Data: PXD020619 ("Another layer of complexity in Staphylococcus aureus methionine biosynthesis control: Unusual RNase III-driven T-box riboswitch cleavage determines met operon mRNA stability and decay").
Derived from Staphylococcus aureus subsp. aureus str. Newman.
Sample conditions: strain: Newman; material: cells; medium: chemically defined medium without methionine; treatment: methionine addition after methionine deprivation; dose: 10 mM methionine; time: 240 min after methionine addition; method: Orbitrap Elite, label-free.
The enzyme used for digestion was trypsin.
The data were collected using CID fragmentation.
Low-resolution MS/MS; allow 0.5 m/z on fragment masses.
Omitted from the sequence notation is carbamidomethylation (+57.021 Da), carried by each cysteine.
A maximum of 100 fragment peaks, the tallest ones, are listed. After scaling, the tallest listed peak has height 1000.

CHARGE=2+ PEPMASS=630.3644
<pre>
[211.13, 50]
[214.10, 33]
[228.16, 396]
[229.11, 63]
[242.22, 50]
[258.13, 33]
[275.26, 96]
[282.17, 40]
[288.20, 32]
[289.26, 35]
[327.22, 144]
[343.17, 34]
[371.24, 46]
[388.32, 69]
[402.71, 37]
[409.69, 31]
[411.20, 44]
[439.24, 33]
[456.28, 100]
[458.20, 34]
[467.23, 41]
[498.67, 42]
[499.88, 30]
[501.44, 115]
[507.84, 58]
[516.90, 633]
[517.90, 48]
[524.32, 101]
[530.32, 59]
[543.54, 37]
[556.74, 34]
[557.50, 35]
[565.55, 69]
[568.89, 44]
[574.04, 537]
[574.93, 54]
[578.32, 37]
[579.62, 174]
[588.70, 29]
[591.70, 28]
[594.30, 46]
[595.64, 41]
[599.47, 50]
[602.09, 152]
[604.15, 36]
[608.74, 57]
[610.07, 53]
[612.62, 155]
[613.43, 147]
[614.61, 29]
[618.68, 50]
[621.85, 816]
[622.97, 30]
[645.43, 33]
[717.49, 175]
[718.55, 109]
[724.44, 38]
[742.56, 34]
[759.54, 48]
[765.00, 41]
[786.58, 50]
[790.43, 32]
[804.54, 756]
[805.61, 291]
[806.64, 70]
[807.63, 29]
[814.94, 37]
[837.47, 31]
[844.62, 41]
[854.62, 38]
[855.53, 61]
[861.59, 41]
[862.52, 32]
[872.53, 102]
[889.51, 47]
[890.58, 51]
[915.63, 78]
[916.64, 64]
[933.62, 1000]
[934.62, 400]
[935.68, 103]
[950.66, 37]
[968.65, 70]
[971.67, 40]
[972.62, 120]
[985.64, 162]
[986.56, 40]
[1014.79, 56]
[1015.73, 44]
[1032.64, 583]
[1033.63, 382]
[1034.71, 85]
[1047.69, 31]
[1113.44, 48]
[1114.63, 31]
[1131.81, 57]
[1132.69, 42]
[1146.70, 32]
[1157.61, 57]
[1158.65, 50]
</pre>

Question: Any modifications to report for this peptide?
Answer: No modification to report.

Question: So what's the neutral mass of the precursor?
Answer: Mass (neutral) 1258.714 Da, computed as (m/z − 1.00728) × 2.

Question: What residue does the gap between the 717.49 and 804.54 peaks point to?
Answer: Subtraction gives 87.05, which matches the residue mass of serine (S) (87.03).

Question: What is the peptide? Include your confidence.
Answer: LNVESSEIIKK
Certainty: 99%

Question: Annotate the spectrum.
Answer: 933.62: y8; 621.85: precursor-H2O++; 804.54: y7; 516.90: y9++; 1032.64: y9; 574.04: y10++; 934.62: y8 iso1; 228.16: b2; 1033.63: y9 iso1; 805.61: y7 iso1; 717.49: y6; 985.64: b9; 327.22: b3; 501.44: y4; 872.53: b8; 456.28: b4; 275.26: y2; 915.63: y8-H2O; 388.32: y3; 855.53: b8-NH3; 211.13: b2-NH3; 786.58: y7-H2O; 759.54: b7; 986.56: b9 iso1; 439.24: b4-NH3; 1146.70: y10

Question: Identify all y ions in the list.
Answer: y2, y3, y4, y6, y7, y8, y9 and y10.